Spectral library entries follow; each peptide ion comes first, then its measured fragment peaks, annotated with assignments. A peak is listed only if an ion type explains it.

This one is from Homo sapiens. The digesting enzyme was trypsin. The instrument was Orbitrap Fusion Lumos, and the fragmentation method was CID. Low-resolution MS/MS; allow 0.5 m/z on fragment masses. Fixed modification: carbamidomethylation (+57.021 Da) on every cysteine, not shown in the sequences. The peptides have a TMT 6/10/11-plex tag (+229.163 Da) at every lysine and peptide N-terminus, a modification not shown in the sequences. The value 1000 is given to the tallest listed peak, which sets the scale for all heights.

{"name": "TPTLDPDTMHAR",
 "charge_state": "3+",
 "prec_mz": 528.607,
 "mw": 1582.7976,
 "ions": [[229.11, 23, "y2-NH3"], [308.18, 31, "y5++"], [331.23, 33, "b1"], [383.24, 58, "y3"], [405.32, 121, "y7-H2O++"], [414.28, 1000, "y7++"], [471.78, 83, "y8++"], [485.32, 25, "b7++"], [501.40, 29, "a3"], [514.31, 51, "y4"], [522.67, 153, "p-H2O+++"], [615.30, 78, "y5"], [642.42, 80, "b4"], [669.79, 26, "b10++"], [730.35, 40, "y6"], [757.47, 572, "b5"], [758.51, 43, "b5 13C"], [827.42, 126, "y7"], [828.38, 15, "y7 13C"]]}
Estimated confidence: confident, 99%

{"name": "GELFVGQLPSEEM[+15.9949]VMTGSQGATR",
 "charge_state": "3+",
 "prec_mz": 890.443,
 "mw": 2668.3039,
 "ions": [[276.23, 86, "y2"], [347.25, 49, "y3"], [404.22, 191, "y4"], [529.34, 93, "b3"], [532.28, 125, "y5"], [619.35, 288, "y6"], [620.26, 152, "y6 13C"], [676.39, 833, "y7 or b4"], [775.45, 323, "b5"], [776.53, 194, "b5 13C"], [777.47, 402, "y8"], [778.49, 255, "y8 13C"], [799.20, 392, "y15++"], [908.46, 193, "y9"], [960.58, 503, "b7"], [961.54, 391, "b7 13C"], [997.81, 235, "b16++ or y19++"], [1007.60, 80, "y10"], [1073.64, 1000, "b8"], [1596.71, 99, "y15"]]}
Estimated confidence: confident, 99%